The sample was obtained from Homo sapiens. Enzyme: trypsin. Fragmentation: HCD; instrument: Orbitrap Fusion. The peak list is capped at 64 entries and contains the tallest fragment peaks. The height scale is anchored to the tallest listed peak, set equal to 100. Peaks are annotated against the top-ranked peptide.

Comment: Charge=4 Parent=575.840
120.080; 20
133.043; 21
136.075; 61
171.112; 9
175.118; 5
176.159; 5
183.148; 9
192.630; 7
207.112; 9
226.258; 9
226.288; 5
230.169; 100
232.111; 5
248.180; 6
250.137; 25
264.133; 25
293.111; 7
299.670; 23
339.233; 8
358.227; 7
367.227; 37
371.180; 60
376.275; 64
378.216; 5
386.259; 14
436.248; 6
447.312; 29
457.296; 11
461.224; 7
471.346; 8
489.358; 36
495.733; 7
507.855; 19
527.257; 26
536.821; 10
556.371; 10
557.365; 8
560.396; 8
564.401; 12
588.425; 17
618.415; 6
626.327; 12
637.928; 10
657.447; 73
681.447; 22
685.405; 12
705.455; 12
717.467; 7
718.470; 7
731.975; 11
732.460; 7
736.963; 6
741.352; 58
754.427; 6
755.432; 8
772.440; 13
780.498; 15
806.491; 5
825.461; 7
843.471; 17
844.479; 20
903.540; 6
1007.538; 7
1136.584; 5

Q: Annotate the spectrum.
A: y(1)+ +K[+229.1629] at 376.275 | y(2)+ +A at 447.312 | y(3)+ +I at 560.396 | y(4)+ +P at 657.447 | y(5)++ +K[+229.1629] at 507.855 | y(6)++ +L at 564.401 | y(7)++ +F at 637.928 | y(8)++ +S at 681.447 | y(9)++ +T at 731.975 | y(10)++ +P at 780.498 | b(1)+ +[+229.1629]-H at 367.227 | b(2)+ +C[+57.0215] at 527.257 | b(2)++ at 264.133 | b(3)+ +V at 626.327 | b(4)+ +D at 741.352 | b(4)++ at 371.180 | b(6)-H2O++ at 461.224 | a(1)+ at 339.233 | int. LK[+229.1629] at 471.346 | int. FLK[+229.1629] at 618.415 | imm F at 120.080 | imm C(cam) at 133.043 | whole tag at 230.169

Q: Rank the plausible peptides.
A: [+229.1629]-HC[+57.0215]VDPTSFLK[+229.1629]PIAK[+229.1629] [99%]

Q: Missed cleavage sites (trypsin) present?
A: Missed cleavages: none.

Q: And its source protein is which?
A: Small subunit processome component 20 homolog (UTP20, O75691), residues 1383 to 1396.

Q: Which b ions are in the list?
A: b1, b2, b3 and b4.

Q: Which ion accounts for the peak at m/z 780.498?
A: mz=780.498; ion=y(10)++; description=the last 10 residues (PTSFLKPIAK), charge 2+